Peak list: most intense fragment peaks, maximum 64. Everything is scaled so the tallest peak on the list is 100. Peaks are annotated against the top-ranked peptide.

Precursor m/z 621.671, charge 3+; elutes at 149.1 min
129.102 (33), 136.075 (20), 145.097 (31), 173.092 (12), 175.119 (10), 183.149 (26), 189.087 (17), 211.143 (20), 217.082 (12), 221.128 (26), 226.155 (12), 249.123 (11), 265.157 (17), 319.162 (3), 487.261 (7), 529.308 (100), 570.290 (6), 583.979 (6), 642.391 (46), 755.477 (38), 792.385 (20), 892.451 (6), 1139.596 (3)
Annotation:
529.308  y5
642.391  y6
755.477  y7
183.149  internal-PL-CO
211.143  internal-PL
265.157  y5++
189.087  a2
217.082  b2
175.119  y1
Best match: SEPLPDAQGNVILPSAVR
Estimated probability: 90%
PTMs: none | Molecular formula: C81H135N23O27 | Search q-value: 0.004

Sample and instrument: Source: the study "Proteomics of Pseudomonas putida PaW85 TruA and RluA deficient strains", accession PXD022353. Sampled organism(s): Pseudomonas putida KT2440. The sample: strain: PaW85 (KT2440 isogenic); material: whole cells; genotype: wild type; medium: M9 glucose + casamino acids; time: mid-log phase. Protein digestion was performed with trypsin. Recorded on LTQ Orbitrap XL.